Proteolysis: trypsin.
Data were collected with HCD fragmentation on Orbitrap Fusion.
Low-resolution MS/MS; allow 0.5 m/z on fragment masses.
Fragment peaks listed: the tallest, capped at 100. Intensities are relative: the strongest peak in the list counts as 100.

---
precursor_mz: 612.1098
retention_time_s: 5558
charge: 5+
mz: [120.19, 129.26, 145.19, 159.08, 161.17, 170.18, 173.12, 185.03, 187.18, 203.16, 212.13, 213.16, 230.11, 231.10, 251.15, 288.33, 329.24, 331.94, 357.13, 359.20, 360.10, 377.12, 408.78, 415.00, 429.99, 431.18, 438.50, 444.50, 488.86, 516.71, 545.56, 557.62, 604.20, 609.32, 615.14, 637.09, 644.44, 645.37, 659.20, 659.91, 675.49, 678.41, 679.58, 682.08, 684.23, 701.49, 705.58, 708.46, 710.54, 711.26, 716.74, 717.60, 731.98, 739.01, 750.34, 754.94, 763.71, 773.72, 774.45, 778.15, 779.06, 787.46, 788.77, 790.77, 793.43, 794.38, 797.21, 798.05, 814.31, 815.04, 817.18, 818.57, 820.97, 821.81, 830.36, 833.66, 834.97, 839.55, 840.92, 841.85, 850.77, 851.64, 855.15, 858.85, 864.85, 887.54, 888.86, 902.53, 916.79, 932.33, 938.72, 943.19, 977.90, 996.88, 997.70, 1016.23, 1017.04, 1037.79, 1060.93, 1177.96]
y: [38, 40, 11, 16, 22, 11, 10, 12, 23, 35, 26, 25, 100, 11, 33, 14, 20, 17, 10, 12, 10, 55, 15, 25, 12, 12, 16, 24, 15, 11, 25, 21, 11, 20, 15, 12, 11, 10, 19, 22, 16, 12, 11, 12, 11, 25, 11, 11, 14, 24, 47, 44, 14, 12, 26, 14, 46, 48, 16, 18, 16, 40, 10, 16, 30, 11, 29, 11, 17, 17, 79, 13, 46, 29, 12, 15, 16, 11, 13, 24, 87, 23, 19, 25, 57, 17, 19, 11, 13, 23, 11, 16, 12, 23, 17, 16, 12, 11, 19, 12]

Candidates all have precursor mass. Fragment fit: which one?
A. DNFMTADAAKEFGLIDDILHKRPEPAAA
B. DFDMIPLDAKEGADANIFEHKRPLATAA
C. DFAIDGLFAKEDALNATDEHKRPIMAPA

DNFMTADAAKEFGLIDDILHKRPEPAAA, listed as A.

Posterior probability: 99%
Identified fragments:
120.19 imm(F)
161.17 y2
230.11 b2
329.24 y4
377.12 b3
609.32 b5
711.26 y7
773.72 y14(2+)
817.18 y23(3+)
839.55 y8
850.77 y24(3+)
932.33 y17(2+)
996.88 y18(2+)
1060.93 y19(2+)